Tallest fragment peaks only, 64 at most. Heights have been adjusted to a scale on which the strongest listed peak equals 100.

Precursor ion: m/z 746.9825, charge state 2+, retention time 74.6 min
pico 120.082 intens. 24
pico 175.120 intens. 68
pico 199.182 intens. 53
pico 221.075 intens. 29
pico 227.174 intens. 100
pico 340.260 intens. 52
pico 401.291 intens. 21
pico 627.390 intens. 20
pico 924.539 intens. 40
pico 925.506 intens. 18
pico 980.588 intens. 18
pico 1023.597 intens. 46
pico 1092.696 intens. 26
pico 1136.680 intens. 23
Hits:
1. LLIIVGTRPEIIR (highly likely, 90%)
Modified residues: none
Theoretical neutral mass: 1491.9501 Da
Share of listed intensity explained: 83%
Backbone bonds with an ion: 5 of 12
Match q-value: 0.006
Species: Streptococcus pneumoniae
Residues the ladder does not order: I4-R8, P9-E10
Fragment ions:
227.174 → b2
175.120 → y1
199.182 → a2
340.260 → b3
1023.597 → y9-NH3
924.539 → y8-NH3
1092.696 → b10
1136.680 → y10-NH3
401.291 → y3
627.390 → y5

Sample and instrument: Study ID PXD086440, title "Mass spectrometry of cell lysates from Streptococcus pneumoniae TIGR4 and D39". The study covers Streptococcus pneumoniae TIGR4 and Streptococcus pneumoniae D39. Conditions of this sample: strain: TIGR4; genotype: wild type; material: cell lysate; extract: size-exclusion fractions 4-5, >10 kDa, SDS-PAGE band. Digest: trypsin. Analysis was carried out on Q Exactive HF.